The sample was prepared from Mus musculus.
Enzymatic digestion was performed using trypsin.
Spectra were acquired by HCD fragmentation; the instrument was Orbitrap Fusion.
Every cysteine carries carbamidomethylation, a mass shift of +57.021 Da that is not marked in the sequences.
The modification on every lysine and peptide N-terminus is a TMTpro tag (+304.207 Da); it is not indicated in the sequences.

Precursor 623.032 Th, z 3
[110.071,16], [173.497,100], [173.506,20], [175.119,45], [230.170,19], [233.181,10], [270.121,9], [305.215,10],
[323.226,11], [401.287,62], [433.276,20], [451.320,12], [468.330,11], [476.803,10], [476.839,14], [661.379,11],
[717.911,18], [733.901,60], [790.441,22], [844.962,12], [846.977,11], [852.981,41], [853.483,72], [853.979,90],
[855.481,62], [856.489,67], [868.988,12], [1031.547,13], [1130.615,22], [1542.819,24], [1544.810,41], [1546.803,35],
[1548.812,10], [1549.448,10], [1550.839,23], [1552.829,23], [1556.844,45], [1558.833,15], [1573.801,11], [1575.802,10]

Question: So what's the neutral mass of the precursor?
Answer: A neutral mass of 1866.074 Da follows from (m/z − 1.00728) × 3.

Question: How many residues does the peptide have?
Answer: Its length is 10 residues.

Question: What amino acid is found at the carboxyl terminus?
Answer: Arginine, i.e. R.

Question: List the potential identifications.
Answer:
1. QVEEKEDLLR	0.98

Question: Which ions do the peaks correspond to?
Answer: 401.287 y3; 733.901 b7^2; 175.119 y1; 790.441 b4; 433.276 b1; 717.911 y9^2; 846.977 b9^2; 661.379 b3; 305.215 cleaved tag

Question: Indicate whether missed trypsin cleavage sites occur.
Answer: Yes: after K5 (1 in all).

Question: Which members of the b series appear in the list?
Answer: b1, b3, b4, b7 and b9.

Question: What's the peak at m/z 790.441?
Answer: The signal at m/z 790.441 is annotated b4: the first 4 residues (QVEE), charge 1+.